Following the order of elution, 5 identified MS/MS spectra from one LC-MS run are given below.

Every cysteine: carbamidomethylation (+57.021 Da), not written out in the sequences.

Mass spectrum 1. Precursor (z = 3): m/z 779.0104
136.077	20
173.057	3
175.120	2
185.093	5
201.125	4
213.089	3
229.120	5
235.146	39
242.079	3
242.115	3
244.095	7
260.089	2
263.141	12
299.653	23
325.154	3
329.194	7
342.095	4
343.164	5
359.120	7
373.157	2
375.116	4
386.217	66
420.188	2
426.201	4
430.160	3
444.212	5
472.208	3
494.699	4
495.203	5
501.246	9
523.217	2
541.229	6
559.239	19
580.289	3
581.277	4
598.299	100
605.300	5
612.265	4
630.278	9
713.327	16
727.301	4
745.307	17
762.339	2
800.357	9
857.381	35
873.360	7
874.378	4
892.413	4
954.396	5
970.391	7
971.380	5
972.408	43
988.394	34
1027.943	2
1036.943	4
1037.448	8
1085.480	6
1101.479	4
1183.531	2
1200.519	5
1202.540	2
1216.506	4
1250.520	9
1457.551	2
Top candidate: YVPSGTTDADQDLDGSDPDGPGR (99%)
Annotation: Y immonium (136.077), internal DG (173.057), y1 (175.120), internal PS (185.093), internal DL-CO (201.125), internal DP (213.089), internal DL (229.120), a2 (235.146), internal DGS-H2O (242.079), internal PSG (242.115), internal DQ (244.095), internal DGS (260.089), b2 (263.141), y6^2 (299.653), y3 (329.194), internal PSGT (343.164), internal DQD (359.120), internal DGSD (375.116), y4 (386.217), y9-H2O^2 (420.188), internal DADQ (430.160), internal PSGTT (444.212), internal DQDL (472.208), y5 (501.246), internal PSGTTD (559.239), y6-H2O (580.289), y6-NH3 (581.277), y6 (598.299), b6 (605.300), y7 (713.327), y8 (800.357), y9 (857.381), b9 (892.413), y10-H2O (954.396), y10 (972.408), y21-H2O^2 (1027.943), y21^2 (1036.943), y21^2 iso1 (1037.448), y12 (1200.519), b12 (1250.520)

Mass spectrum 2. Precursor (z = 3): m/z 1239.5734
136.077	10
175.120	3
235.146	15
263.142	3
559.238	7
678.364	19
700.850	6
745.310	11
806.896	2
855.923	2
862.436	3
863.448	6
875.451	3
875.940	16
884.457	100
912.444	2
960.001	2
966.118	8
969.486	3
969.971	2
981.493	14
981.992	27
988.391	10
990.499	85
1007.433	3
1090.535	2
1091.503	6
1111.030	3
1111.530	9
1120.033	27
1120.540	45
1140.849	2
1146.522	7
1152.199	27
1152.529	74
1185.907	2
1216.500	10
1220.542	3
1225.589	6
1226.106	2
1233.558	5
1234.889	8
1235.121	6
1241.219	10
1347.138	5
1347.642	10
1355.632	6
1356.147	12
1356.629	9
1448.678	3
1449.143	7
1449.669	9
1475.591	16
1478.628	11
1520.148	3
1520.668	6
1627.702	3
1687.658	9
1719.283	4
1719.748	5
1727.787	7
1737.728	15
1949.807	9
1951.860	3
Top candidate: YVPSGTTDADQDLDGSDPDGPGRPRPEQDTLTGMR (90%)
Annotation: Y immonium (136.077), y1 (175.120), a2 (235.146), b2 (263.142), internal PSGTTD (559.238), y6 (678.364), y12^2 (700.850), y15^2 (855.923), y16-H2O^2 (875.451), y16-NH3^2 (875.940), y16^2 (884.457), y18-H2O^2 (981.493), y18-NH3^2 (981.992), y18^2 (990.499), b10 (1007.433), y20^2 (1091.503), y21-H2O^2 (1111.030), y21-NH3^2 (1111.530), y21^2 (1120.033), y21^2 iso1 (1120.540), y33^3 (1152.199), y33^3 iso1 (1152.529), y23-NH3^2 (1225.589), prec-H2O^3 (1233.558), y25-NH3^2 (1347.138), y25-NH3^2 iso1 (1347.642), y25^2 (1355.632), y27^2 (1448.678), b14 (1478.628), b29^2 (1520.148), y33-NH3^2 (1719.283), y33^2 (1727.787), b17 (1737.728), b19 (1949.807)

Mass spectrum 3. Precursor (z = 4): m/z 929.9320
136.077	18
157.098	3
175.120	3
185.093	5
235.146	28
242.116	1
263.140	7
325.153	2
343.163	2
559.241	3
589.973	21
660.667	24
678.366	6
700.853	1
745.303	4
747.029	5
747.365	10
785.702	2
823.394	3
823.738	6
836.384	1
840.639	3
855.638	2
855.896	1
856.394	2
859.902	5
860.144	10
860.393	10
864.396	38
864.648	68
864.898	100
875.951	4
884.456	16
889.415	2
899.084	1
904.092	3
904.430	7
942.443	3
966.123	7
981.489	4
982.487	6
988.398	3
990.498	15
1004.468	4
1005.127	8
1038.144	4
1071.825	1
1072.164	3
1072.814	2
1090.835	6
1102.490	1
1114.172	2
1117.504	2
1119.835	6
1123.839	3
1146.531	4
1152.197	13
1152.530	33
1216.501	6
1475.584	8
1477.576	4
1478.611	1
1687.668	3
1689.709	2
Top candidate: YVPSGTTDADQDLDGSDPDGPGRPRPEQDTLTGMR (90%)
Annotation: Y immonium (136.077), y1 (175.120), a2 (235.146), internal PSG (242.116), b2 (263.140), internal PSGT (343.163), internal PSGTTD (559.241), y16^3 (589.973), y18^3 (660.667), y6 (678.366), y12^2 (700.853), y21^3 (747.029), y21^3 iso1 (747.365), y33^4 (864.396), y33^4 iso1 (864.648), y33^4 iso2 (864.898), y16-NH3^2 (875.951), y16^2 (884.456), y25^3 (904.092), y8-NH3 (904.430), y26^3 (942.443), y27^3 (966.123), y18-H2O^2 (981.489), y18^2 (990.498), y28^3 (1004.468), y29^3 (1038.144), y30^3 (1071.825), y30^3 iso1 (1072.164), y31^3 (1090.835), b11-H2O (1117.504), y32^3 (1119.835), y33^3 (1152.197), y33^3 iso1 (1152.530)

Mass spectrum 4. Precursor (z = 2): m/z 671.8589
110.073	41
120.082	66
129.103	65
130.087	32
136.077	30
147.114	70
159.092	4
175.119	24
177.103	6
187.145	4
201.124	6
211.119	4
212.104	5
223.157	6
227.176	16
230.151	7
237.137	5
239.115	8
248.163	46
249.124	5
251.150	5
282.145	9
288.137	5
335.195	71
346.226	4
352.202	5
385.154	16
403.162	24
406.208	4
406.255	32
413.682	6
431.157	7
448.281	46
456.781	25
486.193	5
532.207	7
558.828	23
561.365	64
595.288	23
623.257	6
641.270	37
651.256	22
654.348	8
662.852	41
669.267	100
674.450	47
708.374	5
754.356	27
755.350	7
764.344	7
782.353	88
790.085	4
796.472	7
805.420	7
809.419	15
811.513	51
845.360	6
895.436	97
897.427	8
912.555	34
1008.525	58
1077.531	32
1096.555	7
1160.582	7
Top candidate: [Gln->pyro-Glu]-QDGFTHILLSTK (99%)
Annotation: H immonium (110.073), F immonium (120.082), y1-H2O (129.103), y1-NH3 (130.087), y1 (147.114), internal LS (201.124), internal TH-CO (211.119), internal HI-CO (223.157), internal IL (227.176), y2-H2O (230.151), internal TH (239.115), y2 (248.163), internal FT (249.124), internal HI (251.150), y3 (335.195), internal THI (352.202), a4 (403.162), y7^2 (406.255), b4 (431.157), y4 (448.281), y8^2 (456.781), b5 (532.207), y10^2 (558.828), y5 (561.365), a6 (641.270), b6-H2O (651.256), prec-H2O^2 (662.852), b6 (669.267), y6 (674.450), a7 (754.356), b7-H2O (764.344), b7 (782.353), y7 (811.513), b8 (895.436), y8 (912.555), b9 (1008.525)

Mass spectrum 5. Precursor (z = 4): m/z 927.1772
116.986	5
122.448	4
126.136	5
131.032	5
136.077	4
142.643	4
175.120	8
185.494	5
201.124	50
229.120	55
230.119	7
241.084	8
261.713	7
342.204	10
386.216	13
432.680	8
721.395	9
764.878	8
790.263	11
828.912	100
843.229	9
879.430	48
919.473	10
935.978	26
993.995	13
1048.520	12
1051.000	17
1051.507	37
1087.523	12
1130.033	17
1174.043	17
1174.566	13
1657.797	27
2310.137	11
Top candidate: DLLSGEEEEETQSSADDLTPSVTSHEASDLFPNR (90%)
Annotation: y1 (175.120), a2 (201.124), b2 (229.120), b3 (342.204), y3 (386.216), y15^2 (828.912), y16^2 (879.430), y8 (919.473), y17^2 (935.978), y9 (1048.520), y19^2 (1051.000), y19^2 iso1 (1051.507), y21^2 (1130.033)

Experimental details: The sample was obtained from Homo sapiens. Proteins were proteolysed with trypsin. Frag. method: HCD.